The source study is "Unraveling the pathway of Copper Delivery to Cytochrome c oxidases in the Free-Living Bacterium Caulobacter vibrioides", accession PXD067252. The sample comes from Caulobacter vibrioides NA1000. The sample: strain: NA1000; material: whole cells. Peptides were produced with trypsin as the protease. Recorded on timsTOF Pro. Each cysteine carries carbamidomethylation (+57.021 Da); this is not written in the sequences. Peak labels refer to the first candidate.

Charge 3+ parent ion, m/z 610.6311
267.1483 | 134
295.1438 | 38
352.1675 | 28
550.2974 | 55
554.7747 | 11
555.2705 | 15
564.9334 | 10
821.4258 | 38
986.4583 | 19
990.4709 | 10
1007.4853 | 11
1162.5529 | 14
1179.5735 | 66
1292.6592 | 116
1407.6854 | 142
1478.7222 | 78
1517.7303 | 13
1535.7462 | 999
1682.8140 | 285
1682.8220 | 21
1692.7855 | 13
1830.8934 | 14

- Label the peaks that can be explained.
  267.1483: a2+
295.1438: b2+
352.1675: b3+
550.2974: y4+
554.7747: y9++
821.4258: y6+
990.4709: y8-NH3+
1007.4853: y8+
1162.5529: y10-NH3+
1179.5735: y10+
1292.6592: y11+
1407.6854: y12+
1478.7222: y13+
1517.7303: y14-H2O+
1535.7462: y14+
1682.8140: y15+

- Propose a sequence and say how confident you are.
  FFGADLATADRDIFDR, confident, 99%

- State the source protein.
  Serine hydroxymethyltransferase (glyA, Q9A8J6), residues 10 to 25.

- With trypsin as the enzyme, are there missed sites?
  1 missed: after R11.